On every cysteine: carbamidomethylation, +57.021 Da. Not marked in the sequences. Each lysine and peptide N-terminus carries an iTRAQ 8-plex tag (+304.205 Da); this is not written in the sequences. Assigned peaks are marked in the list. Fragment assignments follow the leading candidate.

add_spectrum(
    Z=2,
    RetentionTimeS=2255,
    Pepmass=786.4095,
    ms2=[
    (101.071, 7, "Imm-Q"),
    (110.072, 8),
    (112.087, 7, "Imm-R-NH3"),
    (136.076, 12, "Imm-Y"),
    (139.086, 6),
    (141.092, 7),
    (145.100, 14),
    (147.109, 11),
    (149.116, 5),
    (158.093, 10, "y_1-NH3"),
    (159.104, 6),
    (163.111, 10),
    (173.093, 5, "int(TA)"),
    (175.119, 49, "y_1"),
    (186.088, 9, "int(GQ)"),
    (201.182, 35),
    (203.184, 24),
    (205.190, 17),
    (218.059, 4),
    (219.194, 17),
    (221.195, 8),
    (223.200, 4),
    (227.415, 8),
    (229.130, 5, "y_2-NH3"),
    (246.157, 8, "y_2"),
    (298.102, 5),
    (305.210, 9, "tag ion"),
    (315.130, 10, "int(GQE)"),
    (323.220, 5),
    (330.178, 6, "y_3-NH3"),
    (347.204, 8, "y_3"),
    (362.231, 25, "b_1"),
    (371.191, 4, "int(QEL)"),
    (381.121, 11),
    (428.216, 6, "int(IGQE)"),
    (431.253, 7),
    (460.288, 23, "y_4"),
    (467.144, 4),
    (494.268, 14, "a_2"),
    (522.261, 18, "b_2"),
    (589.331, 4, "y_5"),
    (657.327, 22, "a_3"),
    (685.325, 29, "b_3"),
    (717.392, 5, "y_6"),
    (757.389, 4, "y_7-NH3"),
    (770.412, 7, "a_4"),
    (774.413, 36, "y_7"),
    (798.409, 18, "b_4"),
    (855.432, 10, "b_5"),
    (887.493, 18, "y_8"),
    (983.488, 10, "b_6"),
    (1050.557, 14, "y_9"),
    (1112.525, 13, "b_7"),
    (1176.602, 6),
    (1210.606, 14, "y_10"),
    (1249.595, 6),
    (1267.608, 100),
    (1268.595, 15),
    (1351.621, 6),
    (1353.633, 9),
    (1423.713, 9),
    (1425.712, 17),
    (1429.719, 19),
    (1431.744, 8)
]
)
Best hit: GCYIGQELTAR - 99%
Calculated monoisotopic mass: 1570.8080 Da
Error: -2.3 ppm
Observed mass: 1570.804 Da

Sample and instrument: The sample derives from Capra hircus. Proteins were subjected to digestion with trypsin. Instrument for these spectra: Q Exactive HF.